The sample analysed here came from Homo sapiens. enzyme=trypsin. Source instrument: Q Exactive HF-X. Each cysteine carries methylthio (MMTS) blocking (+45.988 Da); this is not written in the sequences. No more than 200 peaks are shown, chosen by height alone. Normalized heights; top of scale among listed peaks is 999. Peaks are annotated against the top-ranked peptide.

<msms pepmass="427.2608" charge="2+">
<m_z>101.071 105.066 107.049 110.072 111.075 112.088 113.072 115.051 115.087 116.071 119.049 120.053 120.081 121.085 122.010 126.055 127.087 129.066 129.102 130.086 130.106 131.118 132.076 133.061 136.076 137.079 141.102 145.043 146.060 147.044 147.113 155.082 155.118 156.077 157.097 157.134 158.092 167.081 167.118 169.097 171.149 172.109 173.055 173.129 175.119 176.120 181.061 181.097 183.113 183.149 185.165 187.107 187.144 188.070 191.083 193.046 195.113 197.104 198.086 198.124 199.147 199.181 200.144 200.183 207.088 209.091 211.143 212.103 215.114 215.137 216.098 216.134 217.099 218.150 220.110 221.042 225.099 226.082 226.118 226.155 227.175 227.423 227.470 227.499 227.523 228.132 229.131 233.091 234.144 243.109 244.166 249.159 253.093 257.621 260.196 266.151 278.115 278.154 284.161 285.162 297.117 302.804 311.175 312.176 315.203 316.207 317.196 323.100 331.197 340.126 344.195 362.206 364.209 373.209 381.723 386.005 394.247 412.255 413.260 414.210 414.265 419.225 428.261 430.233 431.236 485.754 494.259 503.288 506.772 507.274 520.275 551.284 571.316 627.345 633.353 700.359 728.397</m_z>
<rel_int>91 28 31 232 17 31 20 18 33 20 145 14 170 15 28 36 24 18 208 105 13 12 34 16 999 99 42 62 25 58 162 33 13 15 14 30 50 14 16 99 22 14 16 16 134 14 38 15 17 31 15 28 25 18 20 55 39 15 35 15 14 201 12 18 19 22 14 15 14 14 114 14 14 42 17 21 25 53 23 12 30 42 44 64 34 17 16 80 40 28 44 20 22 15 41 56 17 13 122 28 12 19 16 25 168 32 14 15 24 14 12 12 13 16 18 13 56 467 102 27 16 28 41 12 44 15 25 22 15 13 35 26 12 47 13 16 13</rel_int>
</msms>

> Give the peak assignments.
147.11: y(1) | 218.15: y(2) | 315.20: y(3) | 412.26: y(4) | 627.35: y(6) | 227.18: b(2) | 129.10: y(1)-H2O | 130.09: y(1)-NH3 | 394.25: y(4)-H2O | 362.21: y(7)-NH3²⁺ | 199.18: a(2) | 266.15: PPA internal | 101.07: immonium Q | 130.11: y(1)-H2O M+1 | 200.18: a(2) M+1 | 316.21: y(3) M+1 | 413.26: y(4) M+1 | 414.27: y(4) M+2

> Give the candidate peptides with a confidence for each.
LLSQPPAK, fairly confident

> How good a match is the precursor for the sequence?
We calculate m/z 427.2607, so the error is +0.2 ppm.

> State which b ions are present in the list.
b2.

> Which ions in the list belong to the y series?
y1, y2, y3, y4 and y6.